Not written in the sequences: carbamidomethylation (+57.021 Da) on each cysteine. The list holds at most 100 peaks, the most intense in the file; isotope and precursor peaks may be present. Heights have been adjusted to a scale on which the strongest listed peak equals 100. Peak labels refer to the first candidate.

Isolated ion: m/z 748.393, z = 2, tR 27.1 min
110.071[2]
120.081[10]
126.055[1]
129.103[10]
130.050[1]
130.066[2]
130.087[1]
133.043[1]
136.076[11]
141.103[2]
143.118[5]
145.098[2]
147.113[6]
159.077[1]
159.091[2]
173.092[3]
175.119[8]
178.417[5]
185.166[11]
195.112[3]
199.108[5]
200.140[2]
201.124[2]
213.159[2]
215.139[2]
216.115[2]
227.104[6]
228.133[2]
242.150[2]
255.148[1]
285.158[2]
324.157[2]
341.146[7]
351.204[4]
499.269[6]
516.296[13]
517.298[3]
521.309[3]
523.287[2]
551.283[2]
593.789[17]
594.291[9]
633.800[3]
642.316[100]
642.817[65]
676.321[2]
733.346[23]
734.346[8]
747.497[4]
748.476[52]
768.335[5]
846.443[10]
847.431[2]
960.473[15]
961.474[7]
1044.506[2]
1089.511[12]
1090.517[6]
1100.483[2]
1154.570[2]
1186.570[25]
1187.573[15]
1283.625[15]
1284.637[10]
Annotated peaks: y1 175.12; y4 516.30; y5 676.32; y6 733.35; y8 960.47; y9 1089.51; y10 1186.57; y10^2+ 593.79; y11 1283.63; y11^2+ 642.32; b2 213.16; y4-NH3 499.27; y11-NH3^2+ 633.80; a2 185.17; int. PP 195.11; int. PE-CO 199.11; int. NL-CO 200.14; int. PE 227.10; int. NL 228.13; int. NLG 285.16; int. PPE 324.16; int. PEN 341.15; int. PPENL 551.28; immonium F 120.08; immonium C(cam) 133.04; y4 isotope 517.30; y10^2+ isotope 594.29; y11^2+ isotope 642.82; y6 isotope 734.35; y8 isotope 961.47; y9 isotope 1090.52; y10 isotope 1187.57; y11 isotope 1284.64
Peptide call: VIPPENLGCPPFR 99%
Molecular formula: C68H106N18O18S; Theoretical neutral mass: 1494.7653 Da; Bonds covered: 8 of 12; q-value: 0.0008; Order taken from the database: V1-I2, N6-L7, P10-F12

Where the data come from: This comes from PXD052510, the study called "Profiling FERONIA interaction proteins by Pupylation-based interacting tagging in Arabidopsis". Material from Arabidopsis thaliana was analysed. The study profiles proteins interacting with the receptor kinase FERONIA in Arabidopsis using pupylation-based proximity tagging (PUP-IT) with FLAG-PupE enrichment. Protoplasts transiently expressing FER-PafA (or PafA alone) and seedlings or flowers of an estradiol-inducible PUP-IT FER transgenic line (estradiol versus DMSO) were analysed in triplicate. Sample details: strain: Col-0; extract: anti-FLAG immunoprecipitation of pupylated proteins. Protease for the digest: trypsin. Run on Orbitrap Fusion Lumos, fragmented with HCD.